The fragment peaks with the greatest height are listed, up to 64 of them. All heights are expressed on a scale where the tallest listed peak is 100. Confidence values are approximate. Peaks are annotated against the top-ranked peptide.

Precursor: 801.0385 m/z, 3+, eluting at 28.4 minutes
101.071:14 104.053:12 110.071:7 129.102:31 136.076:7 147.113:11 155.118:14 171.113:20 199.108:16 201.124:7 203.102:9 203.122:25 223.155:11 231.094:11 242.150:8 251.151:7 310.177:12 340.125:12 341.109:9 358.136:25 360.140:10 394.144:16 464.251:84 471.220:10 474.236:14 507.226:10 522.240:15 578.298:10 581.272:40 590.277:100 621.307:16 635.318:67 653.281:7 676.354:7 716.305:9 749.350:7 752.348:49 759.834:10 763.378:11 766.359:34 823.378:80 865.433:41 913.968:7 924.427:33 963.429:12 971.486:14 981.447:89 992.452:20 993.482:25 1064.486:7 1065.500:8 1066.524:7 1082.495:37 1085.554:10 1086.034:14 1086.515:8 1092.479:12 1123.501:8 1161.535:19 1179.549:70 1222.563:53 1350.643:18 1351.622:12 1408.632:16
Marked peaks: y(1) (147.113) | y(2) (310.177) | y(4) (464.251) | y(5) (578.298) | y(6) (635.318) | y(7) (766.359) | y(8) (823.378) | y(9) (924.427) | y(10) (981.447) | y(11) (1082.495) | y(12) (1179.549) | y(12) 2+ (590.277) | b(4) (474.236) | b(5) (621.307) | b(6) (752.348) | b(7) (865.433) | b(11) (1222.563) | y(1)-H2O (129.102) | y(10)-H2O (963.429) | y(11)-H2O (1064.486) | y(12)-H2O (1161.535) | y(12)-H2O 2+ (581.272) | y(16)-H2O 2+ (759.834) | a(2) (203.122) | int. PT-CO (171.113) | int. PT (199.108) | int. IQ (242.150) | int. QGGD (358.136) | int. DFM (394.144) | int. DFMI (507.226) | int. MKDF (522.240) | imm Q (101.071) | imm M (104.053) | imm Y (136.076)
Proposed sequence: VMKDFMIQGGDPTGTGMGNPGYK
Match confidence: 99%
Lower-ranked matches: nothing close
Molecular formula: C103H161N27O33S3
Monoisotopic mass: 2400.0912 Da
Matched intensity: 77%
Bonds covered: 15 of 22
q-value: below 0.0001
Organism: Cellulophaga lytica
Measured neutral mass: 2400.094 Da
Order not fixed by the main ion series: V1-D4, Q8-D11, P20-G21

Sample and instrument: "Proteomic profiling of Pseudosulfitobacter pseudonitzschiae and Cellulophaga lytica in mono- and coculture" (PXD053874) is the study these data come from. Species in the dataset: Cellulophaga lytica and Pseudosulfitobacter pseudonitzschiae. Sample conditions: material: cells from agar colonies; medium: RMAR agar (1.2% agar). Proteolytic enzyme: trypsin. Measured on Orbitrap Exploris 480 (HCD).